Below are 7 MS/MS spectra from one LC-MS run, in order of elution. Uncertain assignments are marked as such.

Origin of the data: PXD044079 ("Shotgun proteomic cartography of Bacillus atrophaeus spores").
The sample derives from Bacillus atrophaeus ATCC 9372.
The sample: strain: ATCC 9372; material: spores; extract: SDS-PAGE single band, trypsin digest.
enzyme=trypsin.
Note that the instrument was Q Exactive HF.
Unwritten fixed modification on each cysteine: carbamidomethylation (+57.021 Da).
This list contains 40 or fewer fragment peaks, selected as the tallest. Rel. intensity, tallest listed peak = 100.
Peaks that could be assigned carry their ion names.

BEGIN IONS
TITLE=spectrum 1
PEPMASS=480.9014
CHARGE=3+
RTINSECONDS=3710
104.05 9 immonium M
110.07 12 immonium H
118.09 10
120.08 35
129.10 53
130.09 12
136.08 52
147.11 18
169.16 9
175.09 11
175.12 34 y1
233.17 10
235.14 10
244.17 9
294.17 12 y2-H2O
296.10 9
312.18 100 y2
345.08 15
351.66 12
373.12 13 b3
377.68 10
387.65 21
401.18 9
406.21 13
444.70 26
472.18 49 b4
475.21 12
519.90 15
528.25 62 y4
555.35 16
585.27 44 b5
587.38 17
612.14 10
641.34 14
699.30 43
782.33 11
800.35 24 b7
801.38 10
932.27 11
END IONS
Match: M[+15.9949]NE[-18.0106]VLNTLTDHR
Est. probability: 0.85
Chemical formula: C59H97N19O21S
Monoisotopic mass: 1439.6827 Da
Intensity explained: 42%
Protein match: NADPH-FMN oxidoreductase (Nitroreductase) (BATR1942_20640, A0ABM5M4F0)
Species: Bacillus atrophaeus
Measured neutral mass: 1439.682 Da
Order not fixed by the main ion series: M1-E3, N6-T7, T9-D10

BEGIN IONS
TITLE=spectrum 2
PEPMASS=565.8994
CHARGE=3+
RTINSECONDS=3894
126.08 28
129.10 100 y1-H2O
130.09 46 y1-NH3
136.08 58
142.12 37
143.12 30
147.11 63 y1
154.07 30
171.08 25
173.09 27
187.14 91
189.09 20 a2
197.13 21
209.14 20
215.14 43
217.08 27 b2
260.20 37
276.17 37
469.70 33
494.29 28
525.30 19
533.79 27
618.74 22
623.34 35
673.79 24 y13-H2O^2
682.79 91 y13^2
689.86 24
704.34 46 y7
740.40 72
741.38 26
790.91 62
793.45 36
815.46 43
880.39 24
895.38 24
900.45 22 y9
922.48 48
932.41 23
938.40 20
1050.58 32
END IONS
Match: TDDPDVDPVGSCVGPK + a calcium ion in place of two protons (+37.947 Da) (site open)
Est. probability: 0.40
Measured neutral mass: 1694.676 Da

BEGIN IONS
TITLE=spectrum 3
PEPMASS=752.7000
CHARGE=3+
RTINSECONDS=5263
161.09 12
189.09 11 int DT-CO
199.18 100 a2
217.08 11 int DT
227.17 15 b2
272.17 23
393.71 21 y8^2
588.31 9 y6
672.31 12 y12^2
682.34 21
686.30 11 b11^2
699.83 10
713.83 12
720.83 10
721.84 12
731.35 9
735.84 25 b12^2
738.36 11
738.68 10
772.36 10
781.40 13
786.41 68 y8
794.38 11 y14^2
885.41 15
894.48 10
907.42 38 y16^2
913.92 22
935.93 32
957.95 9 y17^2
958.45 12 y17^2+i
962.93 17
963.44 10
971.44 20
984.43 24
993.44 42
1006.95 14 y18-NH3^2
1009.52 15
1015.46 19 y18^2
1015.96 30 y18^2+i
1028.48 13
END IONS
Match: LIDTPEFPKEYVPTAANQGK with a calcium ion in place of two protons (+37.947 Da) (unlocalised)
Est. probability: 0.40
Measured neutral mass: 2255.078 Da

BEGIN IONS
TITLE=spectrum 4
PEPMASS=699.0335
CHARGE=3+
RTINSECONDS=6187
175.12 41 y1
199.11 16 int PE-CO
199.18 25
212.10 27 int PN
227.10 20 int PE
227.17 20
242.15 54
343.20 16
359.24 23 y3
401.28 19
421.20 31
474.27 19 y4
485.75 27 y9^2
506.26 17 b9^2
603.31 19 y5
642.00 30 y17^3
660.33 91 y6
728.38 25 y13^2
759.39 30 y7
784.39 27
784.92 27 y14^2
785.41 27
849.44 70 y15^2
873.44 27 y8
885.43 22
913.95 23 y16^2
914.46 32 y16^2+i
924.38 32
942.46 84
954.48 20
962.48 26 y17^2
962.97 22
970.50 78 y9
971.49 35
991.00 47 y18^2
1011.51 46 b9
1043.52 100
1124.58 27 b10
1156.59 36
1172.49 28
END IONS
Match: LGPEEITRDIPNVGEDALR with an M+1 precursor
Est. probability: 0.99
Chemical formula: C89H148N26O32
Monoisotopic mass: 2093.0753 Da
Intensity explained: 57%
Protein match: DNA-directed RNA polymerase subunit beta (rpoB, A0ABM5M3Q1)
Species: Bacillus atrophaeus
Measured neutral mass: 2094.079 Da (M+1 peak)
Order not fixed by the main ion series: T7-D9, A17-L18

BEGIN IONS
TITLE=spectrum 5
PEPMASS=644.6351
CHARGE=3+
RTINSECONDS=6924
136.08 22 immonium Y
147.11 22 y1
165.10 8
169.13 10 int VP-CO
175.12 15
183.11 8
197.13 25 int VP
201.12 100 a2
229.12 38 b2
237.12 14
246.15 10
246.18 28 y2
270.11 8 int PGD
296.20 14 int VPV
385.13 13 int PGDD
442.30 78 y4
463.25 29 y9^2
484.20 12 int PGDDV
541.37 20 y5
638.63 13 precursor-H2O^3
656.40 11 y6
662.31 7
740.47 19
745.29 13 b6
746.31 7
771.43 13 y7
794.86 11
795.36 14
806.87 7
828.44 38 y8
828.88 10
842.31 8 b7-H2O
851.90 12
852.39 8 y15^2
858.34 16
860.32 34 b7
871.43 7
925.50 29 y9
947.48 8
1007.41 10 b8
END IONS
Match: DLLSEYDFPGDDVPVVK and an aluminium ion in place of three protons (+23.958 Da), position not fixed by the fragments
Est. probability: 0.90
Protein match: Elongation factor Tu (tuf, A0ABN3ZL50)
Species: Bacillus atrophaeus
Measured neutral mass: 1930.883 Da

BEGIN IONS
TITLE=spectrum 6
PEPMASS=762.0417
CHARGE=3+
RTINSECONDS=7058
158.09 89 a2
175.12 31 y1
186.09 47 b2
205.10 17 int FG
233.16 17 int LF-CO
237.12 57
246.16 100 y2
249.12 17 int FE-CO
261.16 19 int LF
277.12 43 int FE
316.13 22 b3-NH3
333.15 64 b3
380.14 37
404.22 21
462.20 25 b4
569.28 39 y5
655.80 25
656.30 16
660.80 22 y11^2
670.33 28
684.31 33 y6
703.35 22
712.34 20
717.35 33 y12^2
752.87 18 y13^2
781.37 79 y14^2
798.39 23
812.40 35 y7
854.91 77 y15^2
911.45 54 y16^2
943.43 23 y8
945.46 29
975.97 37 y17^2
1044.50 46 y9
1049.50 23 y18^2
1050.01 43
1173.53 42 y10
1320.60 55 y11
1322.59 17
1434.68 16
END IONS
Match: NAFELFGALFETMKDAHDAR with an M+1 precursor
Est. probability: 0.90
Chemical formula: C102H151N27O31S
Monoisotopic mass: 2282.0790 Da
Intensity explained: 76%
Protein match: PNPLA domain-containing protein (BATR1942_10570, A0ABM5LYP4)
Species: Bacillus atrophaeus
Measured neutral mass: 2283.103 Da (M+1 peak)
Order not fixed by the main ion series: N1-A2, A16-D18

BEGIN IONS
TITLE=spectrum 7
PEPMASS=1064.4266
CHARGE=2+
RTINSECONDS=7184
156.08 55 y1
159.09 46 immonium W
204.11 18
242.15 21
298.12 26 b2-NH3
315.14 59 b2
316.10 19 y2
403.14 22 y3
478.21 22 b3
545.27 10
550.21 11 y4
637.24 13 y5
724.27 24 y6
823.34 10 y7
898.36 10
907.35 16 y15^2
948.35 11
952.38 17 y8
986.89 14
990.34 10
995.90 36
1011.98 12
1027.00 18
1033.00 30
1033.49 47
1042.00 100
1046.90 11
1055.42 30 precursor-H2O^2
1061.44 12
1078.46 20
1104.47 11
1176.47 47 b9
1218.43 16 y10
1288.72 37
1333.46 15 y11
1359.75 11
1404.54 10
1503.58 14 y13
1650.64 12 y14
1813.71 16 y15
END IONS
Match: WQYFGIDLDEVSSFSCH with a calcium ion in place of two protons (+37.947 Da); the site is not settled
Est. probability: 0.90
Protein match: Transporter (BATR1942_10315, A0ABM5LYM9)
Species: Bacillus atrophaeus
Measured neutral mass: 2126.839 Da